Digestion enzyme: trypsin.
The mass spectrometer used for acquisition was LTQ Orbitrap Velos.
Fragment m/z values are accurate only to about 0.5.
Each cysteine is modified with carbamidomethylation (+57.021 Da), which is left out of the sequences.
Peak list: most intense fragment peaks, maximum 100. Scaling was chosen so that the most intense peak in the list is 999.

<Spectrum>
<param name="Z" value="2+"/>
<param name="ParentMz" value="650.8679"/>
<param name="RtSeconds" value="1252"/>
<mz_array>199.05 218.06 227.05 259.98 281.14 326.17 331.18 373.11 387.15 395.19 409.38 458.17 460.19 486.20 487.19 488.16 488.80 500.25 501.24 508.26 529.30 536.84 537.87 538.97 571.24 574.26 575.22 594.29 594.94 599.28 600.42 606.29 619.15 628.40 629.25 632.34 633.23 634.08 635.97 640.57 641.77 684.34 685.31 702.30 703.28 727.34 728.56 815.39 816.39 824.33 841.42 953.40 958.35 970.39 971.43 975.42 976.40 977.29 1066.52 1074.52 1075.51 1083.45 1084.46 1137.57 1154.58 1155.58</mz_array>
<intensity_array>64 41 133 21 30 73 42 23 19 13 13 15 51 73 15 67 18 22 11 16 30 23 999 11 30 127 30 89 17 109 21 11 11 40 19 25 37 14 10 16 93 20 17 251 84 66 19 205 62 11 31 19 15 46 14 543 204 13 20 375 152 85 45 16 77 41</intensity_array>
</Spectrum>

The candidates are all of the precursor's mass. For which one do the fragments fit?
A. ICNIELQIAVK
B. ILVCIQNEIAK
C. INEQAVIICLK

Choice B, ILVCIQNEIAK. b and y ions matched to peaks: 3 for A, 20 for B and 6 for C.

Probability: 99%
Marked peaks: 199.05 = a2, 218.06 = y2, 227.05 = b2, 326.17 = b3, 331.18 = y3, 460.19 = y4, 486.20 = b4, 487.19 = b4 13C, 488.16 = y8^2+, 537.87 = y9^2+, 571.24 = a5, 574.26 = y5, 575.22 = y5 13C, 594.29 = y10^2+, 599.28 = b5, 600.42 = b5 13C, 641.77 = precursor-18^2+, 684.34 = y6-18, 702.30 = y6, 703.28 = y6 13C, 727.34 = b6, 815.39 = y7, 816.39 = y7 13C, 841.42 = b7, 970.39 = b8, 971.43 = b8 13C, 975.42 = y8, 976.40 = y8 13C, 1074.52 = y9, 1075.51 = y9 13C, 1083.45 = b9, 1084.46 = b9 13C, 1154.58 = b10, 1155.58 = b10 13C